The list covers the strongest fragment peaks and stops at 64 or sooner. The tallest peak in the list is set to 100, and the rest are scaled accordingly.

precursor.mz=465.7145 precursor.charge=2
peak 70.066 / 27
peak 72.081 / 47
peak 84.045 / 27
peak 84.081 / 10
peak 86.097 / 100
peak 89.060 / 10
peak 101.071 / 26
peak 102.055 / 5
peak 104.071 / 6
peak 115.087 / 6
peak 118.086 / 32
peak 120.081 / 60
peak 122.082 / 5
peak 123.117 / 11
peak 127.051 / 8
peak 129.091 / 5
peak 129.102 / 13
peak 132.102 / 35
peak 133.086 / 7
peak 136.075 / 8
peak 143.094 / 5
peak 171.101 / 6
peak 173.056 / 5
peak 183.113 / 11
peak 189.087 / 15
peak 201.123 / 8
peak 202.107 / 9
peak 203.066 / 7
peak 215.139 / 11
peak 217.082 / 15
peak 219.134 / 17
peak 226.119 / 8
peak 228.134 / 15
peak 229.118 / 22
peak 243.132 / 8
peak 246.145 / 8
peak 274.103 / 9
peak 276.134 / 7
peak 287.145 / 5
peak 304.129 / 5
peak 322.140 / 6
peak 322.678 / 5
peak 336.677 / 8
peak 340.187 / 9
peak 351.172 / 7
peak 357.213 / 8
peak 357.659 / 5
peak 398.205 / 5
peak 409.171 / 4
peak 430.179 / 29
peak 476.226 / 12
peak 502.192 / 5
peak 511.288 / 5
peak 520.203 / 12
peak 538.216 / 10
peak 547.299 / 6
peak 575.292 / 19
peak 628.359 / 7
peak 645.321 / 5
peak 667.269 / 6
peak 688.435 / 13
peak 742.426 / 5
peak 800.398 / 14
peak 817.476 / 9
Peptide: SEGYTFQV (confidence 0.98)
Molecular formula: C42H59N9O15; Explained intensity: 38%; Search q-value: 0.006; Protein: Importin subunit alpha-1 (KPNA2, P52292); Organism: Homo sapiens; Neutral mass: 929.414 Da
Identified fragments:
72.081 imm(V)
84.045 imm(E-18)
101.071 imm(Q)
102.055 imm(E)
118.086 y1
120.081 imm(F)
136.075 imm(Y)
189.087 a2
217.082 b2
228.134 y2-18
229.118 y2-17
246.145 y2
274.103 b3
304.129 int. GYT-18
322.140 int. GYT
520.203 b5-18
538.216 b5
667.269 b6-18

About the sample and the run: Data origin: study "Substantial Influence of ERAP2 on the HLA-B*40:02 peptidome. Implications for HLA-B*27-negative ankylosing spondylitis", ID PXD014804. Sample organism: Homo sapiens. Sample conditions: strain: HMy2.C1R transfected with HLA-B*40:02; material: B lymphoblastoid cells; extract: HLA class I-bound peptides (W6/32 immunoaffinity, acid elution). The peptides under study were measured in the absence of a protease digestion step. The measurements used Q Exactive as the mass spectrometer and HCD for fragmentation.